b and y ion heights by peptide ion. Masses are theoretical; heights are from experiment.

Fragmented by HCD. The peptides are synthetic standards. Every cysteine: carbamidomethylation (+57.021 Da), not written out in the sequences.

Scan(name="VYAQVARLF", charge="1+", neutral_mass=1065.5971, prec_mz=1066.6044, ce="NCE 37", msms=[(263.139, 100, "b2+"), (334.176, 47, "b3+"), (462.235, 45, "b4+"), (561.303, 16, "b5+"), (788.441, 29, "b7+")])

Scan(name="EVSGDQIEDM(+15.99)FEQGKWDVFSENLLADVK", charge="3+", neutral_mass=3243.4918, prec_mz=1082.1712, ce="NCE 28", msms=[(147.113, 10, "y1+"), (229.118, 32, "b2+"), (246.181, 51, "y2+"), (361.208, 12, "y3+"), (432.245, 17, "y4+"), (545.329, 18, "y5+"), (616.257, 13, "b6+"), (832.438, 11, "y14++"), (860.949, 17, "y15++"), (901.499, 12, "y8+"), (924.978, 13, "y16++"), (988.531, 50, "y9+"), (989.499, 15, "y17++"), (1135.599, 64, "y10+"), (1136.551, 51, "y19++"), (1194.065, 43, "y20++"), (1234.668, 29, "y11+"), (1258.586, 100, "y21++"), (1315.128, 15, "y22++"), (1349.695, 17, "y12+"), (1508.698, 32, "y26++"), (1535.774, 36, "y13+")])

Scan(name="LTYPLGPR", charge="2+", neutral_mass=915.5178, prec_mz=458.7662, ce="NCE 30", msms=[(175.119, 4, "y1+"), (215.139, 19, "b2+"), (270.169, 37, "y5++"), (272.172, 2, "y2+"), (329.193, 11, "y3+"), (351.700, 21, "y6++"), (378.202, 1, "b3+"), (442.277, 12, "y4+"), (539.330, 100, "y5+"), (702.393, 50, "y6+"), (803.441, 24, "y7+")])

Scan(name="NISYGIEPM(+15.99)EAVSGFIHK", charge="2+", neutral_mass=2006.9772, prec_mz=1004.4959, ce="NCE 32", msms=[(228.134, 79, "b2+"), (284.172, 44, "y2+"), (315.166, 35, "b3+"), (397.256, 17, "y3+"), (535.251, 34, "b5+"), (601.346, 33, "y5+"), (616.311, 53, "y11++"), (648.335, 14, "b6+"), (688.378, 63, "y6+"), (787.446, 26, "y7+"), (847.416, 12, "y15++"), (858.483, 19, "y8+"), (987.526, 19, "y9+"), (1021.466, 17, "b9+"), (1231.614, 100, "y11+"), (1360.657, 41, "y12+"), (1530.762, 26, "y14+"), (1693.825, 13, "y15+")])

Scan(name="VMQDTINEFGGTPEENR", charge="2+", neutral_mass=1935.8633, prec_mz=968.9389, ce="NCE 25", msms=[(175.119, 9, "y1+"), (231.116, 7, "b2+"), (289.162, 8, "y2+"), (359.175, 14, "b3+"), (418.204, 10, "y3+"), (474.202, 10, "b4+"), (575.249, 17, "b5+"), (644.300, 100, "y5+"), (688.333, 12, "b6+"), (745.348, 14, "y6+"), (802.369, 28, "y7+"), (802.376, 28, "b7+"), (853.884, 16, "y15++"), (859.390, 77, "y8+"), (919.405, 8, "y16++"), (931.419, 16, "b8+"), (1006.459, 62, "y9+"), (1078.487, 9, "b9+"), (1135.501, 32, "y10+"), (1135.509, 32, "b10+"), (1192.530, 4, "b11+"), (1249.544, 77, "y11+"), (1293.578, 12, "b12+"), (1362.628, 22, "y12+"), (1463.676, 15, "y13+"), (1578.703, 22, "y14+")])

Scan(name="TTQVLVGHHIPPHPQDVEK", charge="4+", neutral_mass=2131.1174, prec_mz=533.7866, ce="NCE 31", msms=[(147.113, 56, "y1+"), (203.103, 26, "b2+"), (276.155, 11, "y2+"), (358.185, 35, "y6++"), (426.714, 12, "y7++"), (490.251, 9, "y4+"), (497.588, 8, "y13+++"), (523.767, 100, "y9++"), (530.611, 12, "y14+++"), (568.306, 38, "y15+++"), (601.328, 36, "y16+++"), (648.838, 10, "y11++"), (715.362, 64, "y6+"), (745.879, 13, "y13++"), (795.413, 10, "y14++"), (851.955, 28, "y15++"), (949.474, 12, "y8+"), (1046.526, 59, "y9+")])

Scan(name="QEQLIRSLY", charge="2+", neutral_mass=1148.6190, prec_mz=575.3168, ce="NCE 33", msms=[(182.081, 64, "y1+"), (258.108, 18, "b2+"), (295.165, 8, "y2+"), (386.167, 7, "b3+"), (484.780, 15, "b8++"), (538.298, 74, "y4+"), (651.382, 80, "y5+"), (764.466, 75, "y6+"), (855.468, 9, "b7+"), (892.525, 100, "y7+"), (1021.568, 18, "y8+")])

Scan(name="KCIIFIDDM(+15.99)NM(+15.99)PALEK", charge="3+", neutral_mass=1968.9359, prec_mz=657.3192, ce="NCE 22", msms=[(147.113, 27, "y1+"), (276.155, 42, "y2+"), (279.168, 4, "y5++"), (289.133, 1, "b2+"), (331.688, 2, "b5++"), (352.686, 2, "y6++"), (388.230, 4, "b6++"), (389.239, 23, "y3+"), (402.217, 11, "b3+"), (409.707, 8, "y7++"), (445.744, 4, "b7++"), (460.277, 2, "y4+"), (483.225, 14, "y8++"), (503.257, 5, "b8++"), (515.301, 35, "b4+"), (540.739, 25, "y9++"), (557.329, 100, "y5+"), (576.775, 12, "b9++"), (598.252, 25, "y10++"), (633.797, 14, "b10++"), (654.794, 19, "y11++"), (662.369, 61, "b5+"), (704.365, 17, "y6+"), (707.314, 53, "b11++"), (728.328, 19, "y12++"), (775.453, 40, "b6+"), (784.870, 4, "y13++"), (791.359, 15, "b13++"), (818.408, 32, "y7+"), (847.901, 16, "b14++"), (890.480, 19, "b7+"), (912.422, 17, "b15++"), (965.443, 6, "y8+"), (1005.507, 14, "b8+"), (1080.470, 5, "y9+"), (1152.543, 4, "b9+"), (1195.497, 14, "y10+"), (1266.586, 1, "b10+"), (1413.621, 1, "b11+")])

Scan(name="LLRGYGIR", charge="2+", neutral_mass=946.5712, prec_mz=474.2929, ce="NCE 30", msms=[(175.119, 100, "y1+"), (227.175, 16, "b2+"), (330.695, 2, "b6++"), (345.224, 6, "y3+"), (361.209, 16, "y6++"), (383.277, 16, "b3+"), (417.751, 14, "y7++"), (508.288, 7, "y4+"), (565.309, 67, "y5+"), (603.361, 7, "b5+"), (660.383, 53, "b6+"), (773.467, 59, "b7+")])